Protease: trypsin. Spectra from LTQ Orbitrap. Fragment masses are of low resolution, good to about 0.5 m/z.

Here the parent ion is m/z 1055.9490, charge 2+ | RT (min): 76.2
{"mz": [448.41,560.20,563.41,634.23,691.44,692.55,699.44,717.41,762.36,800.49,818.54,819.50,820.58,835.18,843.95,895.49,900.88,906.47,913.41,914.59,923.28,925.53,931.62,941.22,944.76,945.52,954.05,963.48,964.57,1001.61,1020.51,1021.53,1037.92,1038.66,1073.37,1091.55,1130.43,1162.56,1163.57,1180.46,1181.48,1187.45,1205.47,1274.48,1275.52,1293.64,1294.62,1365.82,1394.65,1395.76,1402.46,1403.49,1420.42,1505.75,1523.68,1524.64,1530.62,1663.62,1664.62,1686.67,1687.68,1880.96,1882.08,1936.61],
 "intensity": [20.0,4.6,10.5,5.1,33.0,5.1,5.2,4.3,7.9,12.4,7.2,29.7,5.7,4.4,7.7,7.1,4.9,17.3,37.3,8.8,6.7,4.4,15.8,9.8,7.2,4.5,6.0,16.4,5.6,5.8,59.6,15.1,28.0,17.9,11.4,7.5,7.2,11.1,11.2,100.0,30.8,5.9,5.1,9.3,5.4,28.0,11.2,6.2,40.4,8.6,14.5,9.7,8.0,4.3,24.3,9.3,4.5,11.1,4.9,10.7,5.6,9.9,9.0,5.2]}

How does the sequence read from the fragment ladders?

The 2+ precursor at m/z 1055.9490 corresponds to a neutral mass of 2109.883 Da.

We read the y series from the C-terminus, starting from water plus a proton (19.018):
y? 448.41: +429.39 = a gap, not read here
y? 563.41: +115.00 = D
y? 634.23: +70.82 = A
y? 691.44: +57.21 = G
y? 762.36: +70.92 = A
y? 819.50: +57.14 = G
y? 906.47: +86.97 = S
y? 963.48: +57.01 = G
y? 1020.51: +57.03 = G
y? 1180.46: +159.95 = C(+57.02)
y? 1293.64: +113.18 = L/I
y? 1394.65: +101.01 = T
y? 1523.68: +129.03 = E
y? 1686.67: +162.99 = Y
Beyond the last y ion, up to the whole peptide (MH+): 424.22 = a gap, not read here

From the N-terminus, the b series, with one proton (1.007) as its origin:
b? 717.41: +716.40 = a gap, not read here
b? 818.54: +101.13 = T
b? 931.62: +113.08 = L/I
b? 1091.55: +159.93 = C(+57.02)
b? 1205.47: +113.92 = a gap consistent with N, or G + G
b? 1420.42: +214.95 = a gap that fits K/Q + S, or N + T (order open)
b? 1663.62: +243.20 = a gap that fits D + K/Q, or E + N, or G + W, or R + S (order open)
b? 1936.61: +272.99 = a gap that fits C(+57.02) + L/I, or S + W (order open)
The last b ion falls 156.27 short of MH+ minus water, which corresponds to R

From these steps alone: [424.22]YETLC[Carbamidomethyl]GGSGAGAD[272.99]R. L is written for L/I.

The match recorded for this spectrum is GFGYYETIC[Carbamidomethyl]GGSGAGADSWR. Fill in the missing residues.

- GFGY: calculated 424.175, observed 424.22
- SW: calculated 273.111, observed 272.99
Its calculated mass is 2109.885 Da, and the precursor gives 2109.883.

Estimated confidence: 99%
Assignments: 448.41 = y3, 563.41 = y4, 634.23 = y5, 691.44 = y6, 762.36 = y7, 819.50 = y8, 906.47 = y9, 963.48 = y10, 1020.51 = y11, 1180.46 = y12, 1293.64 = y13, 1394.65 = y14, 1523.68 = y15, 1686.67 = y16, 843.95 = y16^2, 925.53 = y17^2, 954.05 = y18^2, 717.41 = b6, 818.54 = b7, 931.62 = b8, 1091.55 = b9, 1205.47 = b11, 1420.42 = b14, 1663.62 = b17, 1936.61 = b19, 1162.56 = y12-H2O, 1163.57 = y12-NH3, 1505.75 = y15-H2O, 699.44 = b6-H2O, 800.49 = b7-H2O, 913.41 = b8-H2O, 1073.37 = b9-H2O, 1130.43 = b10-H2O, 1187.45 = b11-H2O, 1274.48 = b12-H2O, 1402.46 = b14-H2O, 1530.62 = b16-H2O, 560.20 = a5, 692.55 = y6 13C, 820.58 = y8 13C, 914.59 = b8-H2O 13C, 964.57 = y10 13C, 1021.53 = y11 13C, 1181.48 = y12 13C, 1294.62 = y13 13C, 1395.76 = y14 13C, 1403.49 = b14-H2O 13C, 1524.64 = y15 13C, 1664.62 = b17 13C, 1687.68 = y16 13C